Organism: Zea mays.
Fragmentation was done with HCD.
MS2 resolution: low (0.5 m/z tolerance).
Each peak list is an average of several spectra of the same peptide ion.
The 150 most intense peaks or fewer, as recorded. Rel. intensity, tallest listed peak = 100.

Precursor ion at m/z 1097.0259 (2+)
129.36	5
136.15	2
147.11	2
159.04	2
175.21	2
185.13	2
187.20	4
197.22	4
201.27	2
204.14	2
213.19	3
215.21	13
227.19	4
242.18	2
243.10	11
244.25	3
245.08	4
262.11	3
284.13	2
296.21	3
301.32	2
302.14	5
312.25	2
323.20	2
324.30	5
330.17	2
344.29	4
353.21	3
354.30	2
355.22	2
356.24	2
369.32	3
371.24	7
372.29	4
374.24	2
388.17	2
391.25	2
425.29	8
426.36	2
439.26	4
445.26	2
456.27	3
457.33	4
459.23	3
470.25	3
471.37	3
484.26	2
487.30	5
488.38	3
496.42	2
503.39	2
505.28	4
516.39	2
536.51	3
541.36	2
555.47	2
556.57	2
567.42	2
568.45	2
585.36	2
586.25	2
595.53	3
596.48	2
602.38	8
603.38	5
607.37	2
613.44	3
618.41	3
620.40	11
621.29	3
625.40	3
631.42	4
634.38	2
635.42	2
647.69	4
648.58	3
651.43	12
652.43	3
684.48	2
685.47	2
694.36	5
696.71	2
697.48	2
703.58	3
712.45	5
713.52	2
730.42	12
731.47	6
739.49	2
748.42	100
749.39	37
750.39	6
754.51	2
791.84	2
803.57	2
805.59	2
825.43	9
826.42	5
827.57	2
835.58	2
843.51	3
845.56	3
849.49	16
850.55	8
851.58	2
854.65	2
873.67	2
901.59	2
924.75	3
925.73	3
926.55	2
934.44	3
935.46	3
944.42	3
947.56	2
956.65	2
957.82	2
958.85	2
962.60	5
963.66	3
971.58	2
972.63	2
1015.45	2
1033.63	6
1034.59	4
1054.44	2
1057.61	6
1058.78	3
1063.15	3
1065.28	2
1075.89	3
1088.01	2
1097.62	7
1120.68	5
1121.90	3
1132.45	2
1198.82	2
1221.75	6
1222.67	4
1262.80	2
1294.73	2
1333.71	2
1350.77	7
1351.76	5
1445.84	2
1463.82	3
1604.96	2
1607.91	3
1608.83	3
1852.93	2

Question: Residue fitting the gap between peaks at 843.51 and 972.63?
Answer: The spacing comes out at 129.12. That corresponds to glutamate (E), residue mass 129.04.

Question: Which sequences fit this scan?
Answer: ELVDEGSIETSALTPPEYDK (prob. 0.99)

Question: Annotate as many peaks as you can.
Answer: 748.42 = y6; 749.39 = y6 iso1; 849.49 = y7; 215.21 = a2; 730.42 = b7; 651.43 = y5; 243.10 = b2; 825.43 = b8-18; 425.29 = y3; 850.55 = y7 iso1; 1350.77 = y12; 1221.75 = y11; 1033.63 = y9; 1351.76 = y12 iso1; 712.45 = b7-18; 324.30 = b3-18; 826.42 = b8-18 iso1; 962.60 = y8; 1120.68 = y10; 457.33 = b4; 1034.59 = y9 iso1; 1222.67 = y11 iso1; 439.26 = b4-18; 625.40 = b6-18; 843.51 = b8; 1607.91 = y15; 1463.82 = y13; 1608.83 = y15 iso1; 963.66 = y8 iso1; 652.43 = y5 iso1; 713.52 = b7-18 iso1; 147.11 = y1; 634.38 = y5-17; 972.63 = b9; 426.36 = y3 iso1; 136.15 = immonium Y; 1333.71 = y12-17